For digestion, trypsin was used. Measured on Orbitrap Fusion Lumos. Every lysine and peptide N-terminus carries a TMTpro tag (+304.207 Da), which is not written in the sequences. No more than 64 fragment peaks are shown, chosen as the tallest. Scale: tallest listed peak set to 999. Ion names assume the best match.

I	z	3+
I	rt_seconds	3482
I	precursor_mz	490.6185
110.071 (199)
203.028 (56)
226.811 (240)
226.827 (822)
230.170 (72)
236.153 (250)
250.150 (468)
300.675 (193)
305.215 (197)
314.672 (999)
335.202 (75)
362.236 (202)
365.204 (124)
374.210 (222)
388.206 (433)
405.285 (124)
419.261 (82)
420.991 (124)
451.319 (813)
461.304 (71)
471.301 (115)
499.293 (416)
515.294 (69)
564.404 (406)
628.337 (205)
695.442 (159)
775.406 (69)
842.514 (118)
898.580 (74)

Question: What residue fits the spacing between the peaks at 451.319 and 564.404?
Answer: The spacing of 113.085 matches leucine or isoleucine (L/I), whose residue mass is 113.084.

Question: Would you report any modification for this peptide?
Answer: Modifications to report: none.

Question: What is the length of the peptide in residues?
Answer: Residue count: 7.

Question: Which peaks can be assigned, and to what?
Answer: imm H = 110.071, b(2)²⁺ = 250.150, tag ion = 305.215, b(3)²⁺ = 314.672, b(1) = 362.236, b(4)²⁺ = 388.206, y(1) = 451.319, a(2) = 471.301, b(2) = 499.293, y(2) = 564.404, b(3) = 628.337, y(3) = 695.442, b(4) = 775.406, y(4) = 842.514

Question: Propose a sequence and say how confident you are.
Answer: {"GHEFMLK": "secure"}